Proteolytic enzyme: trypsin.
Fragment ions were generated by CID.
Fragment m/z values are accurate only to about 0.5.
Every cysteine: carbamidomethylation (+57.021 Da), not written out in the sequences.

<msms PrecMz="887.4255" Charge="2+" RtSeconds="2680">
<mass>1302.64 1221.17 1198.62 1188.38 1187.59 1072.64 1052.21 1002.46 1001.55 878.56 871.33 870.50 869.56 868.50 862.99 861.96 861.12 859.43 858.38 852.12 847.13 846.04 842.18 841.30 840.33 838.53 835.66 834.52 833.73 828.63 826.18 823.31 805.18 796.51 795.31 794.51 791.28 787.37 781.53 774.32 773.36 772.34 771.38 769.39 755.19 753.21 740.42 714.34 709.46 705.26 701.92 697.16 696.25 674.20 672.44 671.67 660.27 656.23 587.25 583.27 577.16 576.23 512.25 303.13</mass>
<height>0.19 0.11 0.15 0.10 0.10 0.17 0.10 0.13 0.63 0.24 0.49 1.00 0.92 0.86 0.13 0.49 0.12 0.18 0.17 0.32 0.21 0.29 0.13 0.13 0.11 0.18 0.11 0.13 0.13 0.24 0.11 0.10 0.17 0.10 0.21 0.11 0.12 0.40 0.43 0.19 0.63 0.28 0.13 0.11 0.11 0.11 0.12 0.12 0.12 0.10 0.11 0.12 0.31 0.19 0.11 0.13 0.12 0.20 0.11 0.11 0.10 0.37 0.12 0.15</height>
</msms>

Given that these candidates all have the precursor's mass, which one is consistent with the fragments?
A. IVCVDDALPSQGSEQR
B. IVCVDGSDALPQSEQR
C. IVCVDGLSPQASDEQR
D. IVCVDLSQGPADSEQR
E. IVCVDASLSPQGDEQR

Choose A, IVCVDDALPSQGSEQR. Matched ions (b and y): 12 for A, 6 for B, 7 for C, 8 for D and 6 for E.

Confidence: 0.99
Identified fragments: 303.13: y2 +QR, 576.23: y5 +GSE, 791.28: y7 +SQ, 1001.55: y9 +LP, 1072.64: y10 +A, 1187.59: y11 +D, 1302.64: y12 +D, 781.53: y14(2+) +CV, 587.25: b5, 773.36: b7 +DA, 1198.62: b11, 868.50: b8-H2O, 878.56: prec-H2O(2+), 577.16: y5 isotope, 774.32: b7 isotope, 1002.46: y9 isotope